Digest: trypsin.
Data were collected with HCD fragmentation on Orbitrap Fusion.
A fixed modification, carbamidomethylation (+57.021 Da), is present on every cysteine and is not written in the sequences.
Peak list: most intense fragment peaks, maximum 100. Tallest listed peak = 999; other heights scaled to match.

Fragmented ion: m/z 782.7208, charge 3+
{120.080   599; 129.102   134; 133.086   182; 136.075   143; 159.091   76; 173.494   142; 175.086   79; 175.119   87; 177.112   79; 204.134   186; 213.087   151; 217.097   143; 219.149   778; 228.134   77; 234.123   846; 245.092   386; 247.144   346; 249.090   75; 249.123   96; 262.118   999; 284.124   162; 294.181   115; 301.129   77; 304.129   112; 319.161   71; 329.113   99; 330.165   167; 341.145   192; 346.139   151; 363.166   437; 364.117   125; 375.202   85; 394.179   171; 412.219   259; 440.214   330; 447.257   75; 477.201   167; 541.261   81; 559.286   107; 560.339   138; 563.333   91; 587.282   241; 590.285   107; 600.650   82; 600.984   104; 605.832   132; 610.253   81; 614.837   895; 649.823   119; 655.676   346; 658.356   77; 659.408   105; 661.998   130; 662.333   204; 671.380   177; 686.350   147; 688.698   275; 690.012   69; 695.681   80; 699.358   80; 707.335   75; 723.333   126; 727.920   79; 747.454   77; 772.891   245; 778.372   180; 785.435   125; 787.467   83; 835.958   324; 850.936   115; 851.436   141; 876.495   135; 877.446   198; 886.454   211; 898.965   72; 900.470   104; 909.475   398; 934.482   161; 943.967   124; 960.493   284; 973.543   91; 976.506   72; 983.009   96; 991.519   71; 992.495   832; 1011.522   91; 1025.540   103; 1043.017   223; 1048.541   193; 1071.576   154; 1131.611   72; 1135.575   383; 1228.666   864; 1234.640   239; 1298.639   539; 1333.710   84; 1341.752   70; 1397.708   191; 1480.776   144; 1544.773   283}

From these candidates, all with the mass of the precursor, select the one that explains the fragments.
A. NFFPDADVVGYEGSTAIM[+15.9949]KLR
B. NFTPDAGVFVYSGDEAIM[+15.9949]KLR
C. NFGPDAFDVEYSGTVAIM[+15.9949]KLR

B fits best. A count of matched b and y ions gives 5 for A, 20 for B and 5 for C.

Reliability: confident
Annotated peaks:
Imm-F 120.080
Imm-Y 136.075
y1 175.119
int. AGV 228.134
a2 234.123
b2-NH3 245.092
b2 262.118
int. PDA 284.124
int. PDAG 341.145
b3-NH3 346.139
b3 363.166
int. AGVF 375.202
int. PDAGV 440.214
y10-H2O++ 559.286
y4 563.333
int. PDAGVF 587.282
y11++ 649.823
y18+++ 661.998
y18+++ M+1 662.333
y19+++ 695.681
y12++ 699.358
y6 747.454
y13++ 772.891
y15++ 850.936
y15++ M+1 851.436
y7 876.495
y16-H2O++ 877.446
y16++ 886.454
y17++ 943.967
y18-CH4SO++ 960.493
y8 991.519
y18++ 992.495
y19++ 1043.017
y9 1048.541
y10-CH4SO 1071.576
y10 1135.575
y11-CH4SO 1234.640
y11 1298.639
y12-CH4SO 1333.710
y12 1397.708
y13-CH4SO 1480.776
y13 1544.773